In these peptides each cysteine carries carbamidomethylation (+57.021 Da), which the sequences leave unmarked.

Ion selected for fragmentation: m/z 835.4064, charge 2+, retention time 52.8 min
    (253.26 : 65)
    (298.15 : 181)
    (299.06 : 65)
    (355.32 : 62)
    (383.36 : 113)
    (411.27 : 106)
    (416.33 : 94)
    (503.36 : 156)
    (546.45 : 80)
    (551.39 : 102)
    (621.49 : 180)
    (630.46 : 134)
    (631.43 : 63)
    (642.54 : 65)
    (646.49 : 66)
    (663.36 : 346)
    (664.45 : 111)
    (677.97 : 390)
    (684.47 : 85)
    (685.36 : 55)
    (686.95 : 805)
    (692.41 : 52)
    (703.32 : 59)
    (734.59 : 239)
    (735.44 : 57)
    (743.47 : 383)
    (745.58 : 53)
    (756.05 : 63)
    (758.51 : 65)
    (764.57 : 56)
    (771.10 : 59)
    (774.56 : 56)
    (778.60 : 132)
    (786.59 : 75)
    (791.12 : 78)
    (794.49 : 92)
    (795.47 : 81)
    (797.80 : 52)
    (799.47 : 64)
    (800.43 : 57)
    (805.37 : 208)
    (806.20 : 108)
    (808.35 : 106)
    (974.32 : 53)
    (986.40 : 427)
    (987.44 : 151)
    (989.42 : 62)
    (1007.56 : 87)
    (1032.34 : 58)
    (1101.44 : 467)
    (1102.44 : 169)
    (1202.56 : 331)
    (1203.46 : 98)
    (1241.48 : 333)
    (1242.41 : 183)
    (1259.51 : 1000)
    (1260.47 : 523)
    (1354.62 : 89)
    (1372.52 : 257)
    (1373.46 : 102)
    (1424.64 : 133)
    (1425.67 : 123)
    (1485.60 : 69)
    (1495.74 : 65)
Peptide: IAILGTDCYCSGIAR [firm, 99%]
Mods: only the fixed ones
Chemical formula: C70H116N20O23S2
Calculated mass: 1668.7964 Da
Precursor error: +1.1 ppm
Intensity explained: 72%
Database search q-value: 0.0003
Taxon: Trypanosoma cruzi
Neutral mass: 1668.798 Da
Order taken from the database: I1-A2, C8-Y9, G12-I13
Interpreted peaks:
416.33  y4
503.36  y5
663.36  y6
986.40  y8
1101.44  y9
1202.56  y10
1259.51  y11
630.46  y11 2+
1372.52  y12
686.95  y12 2+
1485.60  y13
743.47  y13 2+
298.15  b3
411.27  b4
684.47  b7
1007.56  b9
1424.64  b13
1495.74  b14
808.35  y7-H2O
621.49  y11-H2O 2+
1354.62  y12-H2O
677.97  y12-H2O 2+
551.39  b6-H2O
989.42  b9-H2O
383.36  a4
664.45  y6 isotope
987.44  y8 isotope
1102.44  y9 isotope
1203.46  y10 isotope
1260.47  y11 isotope
1373.46  y12 isotope
1425.67  b13 isotope

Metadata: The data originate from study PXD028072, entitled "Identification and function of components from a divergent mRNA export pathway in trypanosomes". The specimen is from Trypanosoma cruzi Dm28c. Affinity-purified proteins were run into 4–12% NuPAGE gel, silver-stained, excised and digested in-gel with trypsin; peptides were analysed by nano LC-MS/MS on C18 with an Orbitrap (data-dependent CID). The enzyme used for digestion was trypsin. The instrument was LTQ Orbitrap XL ETD. Expect fragment mass errors of up to 0.5 m/z.